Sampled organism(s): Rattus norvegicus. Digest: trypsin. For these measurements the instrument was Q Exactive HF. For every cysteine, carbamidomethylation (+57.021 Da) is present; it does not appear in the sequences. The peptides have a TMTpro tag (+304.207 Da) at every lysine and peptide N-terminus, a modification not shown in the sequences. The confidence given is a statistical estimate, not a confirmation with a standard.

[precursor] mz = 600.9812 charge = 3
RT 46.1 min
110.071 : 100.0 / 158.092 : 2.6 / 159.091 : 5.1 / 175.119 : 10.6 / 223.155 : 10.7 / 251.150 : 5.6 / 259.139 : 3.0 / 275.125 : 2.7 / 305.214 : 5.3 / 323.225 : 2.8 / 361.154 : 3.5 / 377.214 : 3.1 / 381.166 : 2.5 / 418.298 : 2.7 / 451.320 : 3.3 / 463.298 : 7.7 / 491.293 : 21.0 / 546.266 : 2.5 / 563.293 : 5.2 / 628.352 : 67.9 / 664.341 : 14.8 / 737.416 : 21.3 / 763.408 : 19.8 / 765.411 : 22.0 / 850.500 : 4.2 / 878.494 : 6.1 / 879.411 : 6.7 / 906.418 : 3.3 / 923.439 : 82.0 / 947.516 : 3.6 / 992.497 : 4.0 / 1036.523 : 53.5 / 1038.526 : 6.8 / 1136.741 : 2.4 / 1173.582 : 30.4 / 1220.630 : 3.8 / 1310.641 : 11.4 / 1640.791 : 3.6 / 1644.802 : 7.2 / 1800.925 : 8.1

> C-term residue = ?
Arginine, symbol R.

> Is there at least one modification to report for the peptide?
The answer is no.

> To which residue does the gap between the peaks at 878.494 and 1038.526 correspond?
gap=160.032; residue=cysteine (C) with carbamidomethylation; residue mass=160.031

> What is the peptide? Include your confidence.
WHHICVTWTTR
Confidence: high, 99%
Also possible: -

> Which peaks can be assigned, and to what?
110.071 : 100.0 H immonium / 158.092 : 2.6 y(1)-NH3+ / 159.091 : 5.1 W immonium / 175.119 : 10.6 y(1)+ / 223.155 : 10.7 internal HI-CO / 251.150 : 5.6 internal HI / 259.139 : 3.0 y(2)-NH3+ / 275.125 : 2.7 internal HH / 305.214 : 5.3 cleaved tag / 323.225 : 2.8 ? / 361.154 : 3.5 internal CVT / 377.214 : 3.1 y(3)+ / 381.166 : 2.5 ? / 418.298 : 2.7 ? / 451.320 : 3.3 ? / 463.298 : 7.7 a(1)+ / 491.293 : 21.0 b(1)+ / 546.266 : 2.5 y(4)-NH3+ / 563.293 : 5.2 y(4)+ / 628.352 : 67.9 b(2)+ / 664.341 : 14.8 y(5)+ / 737.416 : 21.3 a(3)+ / 763.408 : 19.8 y(6)+ / 765.411 : 22.0 b(3)+ / 850.500 : 4.2 a(4)+ / 878.494 : 6.1 b(4)+ / 879.411 : 6.7 ? / 906.418 : 3.3 y(7)-NH3+ / 923.439 : 82.0 y(7)+ / 947.516 : 3.6 ? / 992.497 : 4.0 ? / 1036.523 : 53.5 y(8)+ / 1038.526 : 6.8 b(5)+ / 1136.741 : 2.4 ? / 1173.582 : 30.4 y(9)+ / 1220.630 : 3.8 b(7)-H2O+ / 1310.641 : 11.4 y(10)+ / 1640.791 : 3.6 ? / 1644.802 : 7.2 ? / 1800.925 : 8.1 p+

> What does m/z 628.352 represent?
m/z 628.352 is assigned as b(2)+, that is, the first 2 residues (WH), charge 1+.

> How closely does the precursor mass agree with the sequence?
Calculated m/z 600.9811 implies an error of +0.2 ppm.

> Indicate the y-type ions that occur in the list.
y1, y3, y4, y5, y6, y7, y8, y9 and y10.

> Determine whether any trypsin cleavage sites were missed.
No, none.